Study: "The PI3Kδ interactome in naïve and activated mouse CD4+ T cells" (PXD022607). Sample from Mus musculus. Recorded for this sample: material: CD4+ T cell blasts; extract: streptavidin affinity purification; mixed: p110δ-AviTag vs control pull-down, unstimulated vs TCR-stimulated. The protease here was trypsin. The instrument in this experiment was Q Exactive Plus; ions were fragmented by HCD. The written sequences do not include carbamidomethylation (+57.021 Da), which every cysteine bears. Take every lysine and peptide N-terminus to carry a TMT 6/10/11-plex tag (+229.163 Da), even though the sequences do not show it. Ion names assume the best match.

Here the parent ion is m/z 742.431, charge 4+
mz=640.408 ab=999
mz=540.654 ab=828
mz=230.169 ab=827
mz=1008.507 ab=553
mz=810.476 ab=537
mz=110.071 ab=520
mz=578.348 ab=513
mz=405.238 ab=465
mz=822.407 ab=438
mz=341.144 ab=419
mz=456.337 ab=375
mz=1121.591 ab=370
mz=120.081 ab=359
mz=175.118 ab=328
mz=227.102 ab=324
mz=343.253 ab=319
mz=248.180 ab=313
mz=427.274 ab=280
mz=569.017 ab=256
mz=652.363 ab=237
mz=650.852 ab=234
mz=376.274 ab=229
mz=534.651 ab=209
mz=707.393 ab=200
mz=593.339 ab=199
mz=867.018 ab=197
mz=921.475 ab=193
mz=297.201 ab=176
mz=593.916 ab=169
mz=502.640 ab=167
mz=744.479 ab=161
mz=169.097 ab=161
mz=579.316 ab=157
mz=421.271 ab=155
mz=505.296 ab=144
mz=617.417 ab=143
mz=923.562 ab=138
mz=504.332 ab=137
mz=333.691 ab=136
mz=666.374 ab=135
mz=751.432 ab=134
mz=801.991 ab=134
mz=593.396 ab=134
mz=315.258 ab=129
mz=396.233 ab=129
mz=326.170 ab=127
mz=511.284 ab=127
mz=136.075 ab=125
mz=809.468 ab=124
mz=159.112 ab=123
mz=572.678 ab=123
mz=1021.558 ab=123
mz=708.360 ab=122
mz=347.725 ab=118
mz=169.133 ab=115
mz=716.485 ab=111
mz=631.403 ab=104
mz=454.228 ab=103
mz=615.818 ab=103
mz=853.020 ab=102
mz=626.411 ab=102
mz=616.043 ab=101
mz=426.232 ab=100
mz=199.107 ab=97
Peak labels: y1 +R at 175.118 | y5 at 708.360 | y6 +N at 822.407 | y7 +V at 921.475 | y8 +S at 1008.507 | y9 +L at 1121.591 | b1 +I at 343.253 | b2 +I at 456.337 | b3 +H at 593.396 | b3²⁺ at 297.201 | b4²⁺ +T at 347.725 | b5 +D at 809.468 | b5²⁺ at 405.238 | b7²⁺ +IK at 640.408 | b7³⁺ at 427.274 | b9³⁺ +PE at 502.640 | b10²⁺ +N at 810.476 | b10³⁺ at 540.654 | b11²⁺ +I at 867.018 | b11³⁺ at 578.348 | b12²⁺ +L at 923.562 | b12³⁺ at 616.043 | b5-H2O²⁺ at 396.233 | b7-H2O²⁺ at 631.403 | a1 at 315.258 | internal PE-CO at 199.107 | internal PE at 227.102 | internal PEN at 341.144 | internal PENI at 454.228 | immonium H at 110.071 | immonium Y at 136.075 | tag ion at 230.169
Putative peptide: IIHTDIKPENILLSVNEQYIR [0.99]
Modifications: only the fixed ones; Formula: C129[13C]8H226N32[15N]2O38; Calculated monoisotopic mass: 2965.7006 Da; Explained intensity: 66%; Bond coverage: 15 of 20; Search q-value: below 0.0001; From protein: SRSF protein kinase 1 (Srpk1, O70551); Residues: 209-229; Species: Mus musculus; Measured neutral mass: 2965.695 Da; Residues whose order the peaks leave open: I6-K7, P8-E9, E17-I20